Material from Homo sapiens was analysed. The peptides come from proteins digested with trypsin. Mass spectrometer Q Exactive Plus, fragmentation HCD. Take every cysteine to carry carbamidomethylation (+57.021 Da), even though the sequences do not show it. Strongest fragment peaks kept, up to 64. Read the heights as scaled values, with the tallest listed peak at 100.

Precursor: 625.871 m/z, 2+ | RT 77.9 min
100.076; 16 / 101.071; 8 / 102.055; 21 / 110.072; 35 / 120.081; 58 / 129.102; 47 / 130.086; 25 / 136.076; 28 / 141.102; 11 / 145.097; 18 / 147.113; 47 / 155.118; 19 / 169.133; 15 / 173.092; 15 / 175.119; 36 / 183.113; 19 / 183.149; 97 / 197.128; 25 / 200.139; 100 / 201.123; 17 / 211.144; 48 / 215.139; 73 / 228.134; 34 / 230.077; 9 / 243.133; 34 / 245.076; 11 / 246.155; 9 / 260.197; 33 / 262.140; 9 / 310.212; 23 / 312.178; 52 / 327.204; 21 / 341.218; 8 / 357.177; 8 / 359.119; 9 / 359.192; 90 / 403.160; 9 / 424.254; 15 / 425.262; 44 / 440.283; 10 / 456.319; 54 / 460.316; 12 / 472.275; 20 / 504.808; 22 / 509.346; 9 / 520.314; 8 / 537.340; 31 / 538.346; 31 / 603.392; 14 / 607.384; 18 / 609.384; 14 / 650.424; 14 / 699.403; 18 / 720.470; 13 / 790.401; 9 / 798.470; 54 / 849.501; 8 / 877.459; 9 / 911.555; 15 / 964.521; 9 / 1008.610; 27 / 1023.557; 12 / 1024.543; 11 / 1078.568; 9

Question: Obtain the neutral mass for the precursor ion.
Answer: First m/z − 1.00728, then × 2: 1249.727 Da.

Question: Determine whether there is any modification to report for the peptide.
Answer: The answer is no.

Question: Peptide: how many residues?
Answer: 11 amino acid residues.

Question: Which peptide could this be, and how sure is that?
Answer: {"LEPIVNLLPDK": "99%"}

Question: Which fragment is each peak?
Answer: 359.19 [y3]; 215.14 [a2]; 798.47 [y7]; 147.11 [y1]; 129.10 [y1-H2O]; 243.13 [b2]; 537.34 [int. PIVNL]; 1008.61 [y9]; 130.09 [y1-NH3]; 310.21 [int. PIV]; 504.81 [y9²⁺]; 327.20 [int. IVN]; 102.06 [Imm-E]; 472.28 [y4]; 699.40 [y6]; 911.56 [y8]; 424.25 [int. PIVN]; 650.42 [int. PIVNLL]; 440.28 [int. IVNL]; 262.14 [y2]; 341.22 [int. NLL]

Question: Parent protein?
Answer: Regulator of MON1-CCZ1 complex (RMC1, Q96DM3), residues 363 to 373.

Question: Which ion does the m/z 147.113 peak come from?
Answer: m/z 147.113 is labelled y1, which refers to the last residue (K), charge 1+.

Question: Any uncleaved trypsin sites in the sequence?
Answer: None were missed.